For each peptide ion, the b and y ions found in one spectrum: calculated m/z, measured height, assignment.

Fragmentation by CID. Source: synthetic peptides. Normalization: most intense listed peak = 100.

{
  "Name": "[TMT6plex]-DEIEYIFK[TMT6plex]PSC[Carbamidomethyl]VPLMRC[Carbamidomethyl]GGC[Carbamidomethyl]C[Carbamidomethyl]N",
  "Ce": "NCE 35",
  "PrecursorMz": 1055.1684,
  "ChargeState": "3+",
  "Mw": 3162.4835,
  "m_z": [345.197, 474.240, 587.324, 716.366, 727.196, 748.924, 785.806, 797.450, 834.333, 840.966, 879.430, 883.297, 920.981, 970.516, 992.514, 1012.962, 1014.337, 1019.042, 1075.584, 1086.496, 1127.421, 1139.582, 1141.104, 1143.038, 1219.155, 1224.474, 1289.091, 1323.542, 1327.681, 1345.633, 1356.192, 1410.154, 1483.573, 1496.840, 1570.605, 1667.658],
  "y": [8, 12, 8, 21, 3, 100, 2, 1, 1, 4, 19, 5, 16, 39, 20, 16, 9, 12, 6, 6, 1, 13, 9, 4, 5, 26, 6, 4, 1, 5, 1, 4, 2, 30, 1, 18],
  "annotation": ["b1", "b2", "b3", "b4", "y6", "b8²⁺", "y13²⁺", "b9²⁺", "y14²⁺", "b10²⁺", "b5", "y7", "b11²⁺", "b12²⁺", "b6", "y15²⁺", "y8", "b13²⁺", "b14²⁺", "y16²⁺", "y9", "b7", "b15²⁺", "y17²⁺", "b16²⁺", "y10", "y19²⁺", "y11", "b18²⁺", "y20²⁺", "b19²⁺", "y21²⁺", "y12", "b8", "y13", "y14"]
}

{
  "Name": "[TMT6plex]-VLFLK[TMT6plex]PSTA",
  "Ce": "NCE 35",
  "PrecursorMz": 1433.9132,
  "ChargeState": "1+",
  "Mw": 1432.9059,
  "m_z": [442.323, 589.391, 702.475, 732.445, 845.529, 992.598, 1059.733, 1105.682, 1156.786, 1243.818, 1344.865],
  "y": [2, 6, 8, 7, 3, 5, 100, 8, 1, 4, 7],
  "annotation": ["b2", "b3", "b4", "y5", "y6", "y7", "b5", "y8", "b6", "b7", "b8"]
}

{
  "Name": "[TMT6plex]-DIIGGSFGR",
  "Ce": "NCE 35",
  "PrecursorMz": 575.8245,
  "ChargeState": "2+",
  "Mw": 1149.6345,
  "m_z": [175.119, 232.140, 345.197, 379.209, 458.281, 466.241, 523.262, 571.365, 580.284, 628.387, 685.408, 693.368, 772.440, 806.452, 919.509, 976.530],
  "y": [9, 2, 100, 5, 87, 6, 11, 6, 14, 20, 21, 70, 52, 89, 29, 36],
  "annotation": ["y1", "y2", "b1", "y3", "b2", "y4", "y5", "b3", "y6", "b4", "b5", "y7", "b6", "y8", "b7", "b8"]
}

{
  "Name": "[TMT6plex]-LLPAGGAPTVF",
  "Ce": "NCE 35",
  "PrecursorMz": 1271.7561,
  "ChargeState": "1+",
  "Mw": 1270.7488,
  "m_z": [456.338, 463.255, 534.292, 553.391, 624.428, 681.450, 738.471, 809.508, 816.425, 906.561, 929.509, 1007.609, 1106.677],
  "y": [30, 6, 2, 2, 14, 10, 30, 100, 37, 2, 14, 22, 79],
  "annotation": ["b2", "y4", "y5", "b3", "b4", "b5", "b6", "b7", "y9", "b8", "y10", "b9", "b10"]
}